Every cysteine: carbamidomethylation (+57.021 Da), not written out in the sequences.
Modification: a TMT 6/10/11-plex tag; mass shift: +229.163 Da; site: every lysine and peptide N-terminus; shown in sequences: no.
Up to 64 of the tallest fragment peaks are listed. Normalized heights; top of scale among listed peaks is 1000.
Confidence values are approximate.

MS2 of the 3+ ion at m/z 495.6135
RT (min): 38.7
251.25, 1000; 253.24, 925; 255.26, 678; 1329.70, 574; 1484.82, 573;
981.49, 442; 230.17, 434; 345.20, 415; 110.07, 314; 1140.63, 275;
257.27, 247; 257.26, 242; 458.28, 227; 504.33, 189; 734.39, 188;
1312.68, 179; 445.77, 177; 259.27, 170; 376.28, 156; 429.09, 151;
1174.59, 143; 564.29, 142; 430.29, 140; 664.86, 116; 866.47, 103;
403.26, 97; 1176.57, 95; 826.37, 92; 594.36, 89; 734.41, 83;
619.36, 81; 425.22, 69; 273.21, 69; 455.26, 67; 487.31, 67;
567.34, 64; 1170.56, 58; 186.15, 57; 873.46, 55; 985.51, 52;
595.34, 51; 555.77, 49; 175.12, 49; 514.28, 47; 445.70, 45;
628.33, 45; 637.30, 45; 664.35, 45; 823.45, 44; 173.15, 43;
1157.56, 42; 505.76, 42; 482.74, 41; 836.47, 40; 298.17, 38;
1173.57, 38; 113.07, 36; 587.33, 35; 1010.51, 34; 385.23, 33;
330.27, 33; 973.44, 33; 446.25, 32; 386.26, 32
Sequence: DIHRDDQK (prob. 99%)
Modified residues: only the fixed ones
Elemental formula: C57[13C]8H107N17[15N]2O20
Theoretical neutral mass: 1483.8149 Da
Share of listed intensity explained: 40%
Backbone bonds with an ion: 7 of 7
Source protein: Complement C3-like (A0A3Q2EAS2)
Position in protein: 1598-1605
Organism: Cyprinodon variegatus
Observed mass: 1483.819 Da
Order not shown by the fragments: none
Fragment assignments: 1484.82 [precursor] | 981.49 [b6] | 230.17 [intact tag] | 345.20 [b1] | 110.07 [imm(H)] | 1140.63 [y7] | 458.28 [b2] | 504.33 [y2] | 734.39 [y4] | 376.28 [y1] | 430.29 [a2] | 866.47 [b5] | 734.41 [b4-NH3] | 619.36 [y3] | 425.22 [b5-NH3++] | 487.31 [y2-NH3] | 567.34 [a3] | 873.46 [y5-NH3] | 595.34 [b3] | 514.28 [y6++] | 505.76 [y6-NH3++] | 482.74 [b6-NH3++] | 298.17 [b3++]

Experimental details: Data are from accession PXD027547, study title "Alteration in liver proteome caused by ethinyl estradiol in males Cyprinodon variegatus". Organism: Cyprinodon variegatus. Recorded for this sample: run type: fraction series; material: liver; sex: male; TMT mix: 5 ethinyl estradiol 100 ng/L pools and 5 solvent control (DMSO) pools; time: 7 days exposure. Proteins were subjected to digestion with trypsin. Run on LTQ Orbitrap Elite.